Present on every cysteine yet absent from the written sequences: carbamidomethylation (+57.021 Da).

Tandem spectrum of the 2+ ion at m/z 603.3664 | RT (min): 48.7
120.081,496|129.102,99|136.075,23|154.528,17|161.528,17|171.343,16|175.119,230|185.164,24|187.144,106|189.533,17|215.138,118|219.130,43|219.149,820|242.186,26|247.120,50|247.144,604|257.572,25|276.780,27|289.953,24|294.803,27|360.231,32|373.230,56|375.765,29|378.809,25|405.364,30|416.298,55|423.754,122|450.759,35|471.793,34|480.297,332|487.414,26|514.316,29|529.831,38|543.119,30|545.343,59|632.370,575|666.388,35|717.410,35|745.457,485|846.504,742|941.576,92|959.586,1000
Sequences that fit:
* FVLTLSELKR: 99%
Error: +0.2 ppm
Share of listed intensity explained: 89%
Cleavages seen: 8 of 9
Protein match: DNA-directed RNA polymerase III subunit RPC5 (POLR3E, Q9NVU0)
Residues the ladder does not order: L8-K9
Peak annotations: 120.08 -> imm. F, 175.12 -> y1, 187.14 -> internal LT-CO, 215.14 -> internal LT, 219.15 -> a2, 242.19 -> internal LK, 247.14 -> b2, 360.23 -> b3, 373.23 -> y6(2+), 416.30 -> y3, 423.75 -> y7(2+), 480.30 -> y8(2+), 529.83 -> y9(2+), 545.34 -> y4, 632.37 -> y5, 745.46 -> y6, 846.50 -> y7, 941.58 -> y8-H2O, 959.59 -> y8

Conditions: Sample species: Homo sapiens. Tandem mass spectra were obtained by HCD.